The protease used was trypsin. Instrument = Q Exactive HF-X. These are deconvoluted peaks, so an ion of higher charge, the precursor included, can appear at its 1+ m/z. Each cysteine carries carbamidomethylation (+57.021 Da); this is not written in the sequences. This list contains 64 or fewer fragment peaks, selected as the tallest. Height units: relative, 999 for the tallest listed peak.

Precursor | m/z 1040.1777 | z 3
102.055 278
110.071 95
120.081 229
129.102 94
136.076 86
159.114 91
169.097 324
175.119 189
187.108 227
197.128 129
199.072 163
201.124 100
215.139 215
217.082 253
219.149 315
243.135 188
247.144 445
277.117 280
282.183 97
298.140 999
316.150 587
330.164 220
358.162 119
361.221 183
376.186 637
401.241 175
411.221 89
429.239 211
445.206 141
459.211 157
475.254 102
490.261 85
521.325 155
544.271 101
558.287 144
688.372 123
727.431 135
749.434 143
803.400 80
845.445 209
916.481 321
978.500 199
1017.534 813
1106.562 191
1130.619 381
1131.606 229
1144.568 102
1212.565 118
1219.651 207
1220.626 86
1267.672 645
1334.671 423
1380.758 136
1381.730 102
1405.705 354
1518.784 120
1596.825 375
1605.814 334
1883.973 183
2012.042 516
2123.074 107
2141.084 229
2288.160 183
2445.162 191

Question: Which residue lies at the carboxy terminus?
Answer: That is arginine (R).

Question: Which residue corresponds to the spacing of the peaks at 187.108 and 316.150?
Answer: The gap amounts to 129.042; the matching residue is glutamate (E) at residue mass 129.043.

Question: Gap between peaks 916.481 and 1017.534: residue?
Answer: Taking the difference yields 101.053, in agreement with threonine (T), residue mass 101.048.

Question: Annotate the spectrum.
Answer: 102.055 = immonium E, 110.071 = immonium H, 120.081 = immonium F, 159.114 = a2+, 169.097 = b2-H2O+, 175.119 = y1+, 187.108 = b2+, 197.128 = internal LT-H2O, 199.072 = internal SE-H2O, 215.139 = internal LT, 217.082 = internal SE, 243.135 = internal EI, 277.117 = internal FE, 298.140 = b3-H2O+, 316.150 = b3+, 330.164 = internal SEI, 358.162 = internal IED, 361.221 = y3+, 401.241 = a4+, 411.221 = b4-H2O+, 429.239 = b4+, 459.211 = internal SEIE, 490.261 = y4+, 558.287 = b5+, 845.445 = y7+, 916.481 = y8+, 1017.534 = y9+, 1130.619 = y10+, 1144.568 = y21++, 1267.672 = y11+, 1380.758 = y12+, 1596.825 = y14+, 1883.973 = y17+, 2012.042 = y19+, 2123.074 = y20-H2O+, 2141.084 = y20+, 2288.160 = y21+

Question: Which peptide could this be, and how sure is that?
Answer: {"VSEIEDGTFEGATSVSELHLTANQLESVR": "high"}